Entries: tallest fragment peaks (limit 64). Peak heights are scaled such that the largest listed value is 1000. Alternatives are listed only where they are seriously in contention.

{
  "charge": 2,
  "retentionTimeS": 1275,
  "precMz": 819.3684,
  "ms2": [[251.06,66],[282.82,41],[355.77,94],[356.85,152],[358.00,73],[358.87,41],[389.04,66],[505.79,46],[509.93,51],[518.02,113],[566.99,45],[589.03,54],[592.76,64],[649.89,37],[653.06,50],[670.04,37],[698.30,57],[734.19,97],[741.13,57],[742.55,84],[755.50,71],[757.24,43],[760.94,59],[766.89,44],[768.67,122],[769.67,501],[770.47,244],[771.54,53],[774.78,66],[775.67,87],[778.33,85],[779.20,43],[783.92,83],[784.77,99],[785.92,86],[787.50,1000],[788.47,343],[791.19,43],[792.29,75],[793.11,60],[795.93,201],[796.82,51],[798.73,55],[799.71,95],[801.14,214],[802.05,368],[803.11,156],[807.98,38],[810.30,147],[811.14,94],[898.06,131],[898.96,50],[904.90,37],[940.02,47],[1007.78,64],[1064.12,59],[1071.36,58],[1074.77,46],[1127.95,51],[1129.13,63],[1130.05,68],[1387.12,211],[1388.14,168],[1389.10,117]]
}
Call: HISTAGMEASGTSNM[+15.9949]K (60%)
Measured neutral mass: 1636.722 Da
Annotated peaks:
  251.06 b2
  509.93 b5
  566.99 b6
  653.06 y6
  670.04 a7
  810.30 prec-H2O^2
  898.06 b9
  898.96 b9 13C
  940.02 y9
  1071.36 y10
  1387.12 y14
  1388.14 y14 13C

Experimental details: The digest was prepared with trypsin. The method of fragmentation was CID. Fragment m/z values are accurate only to about 0.5.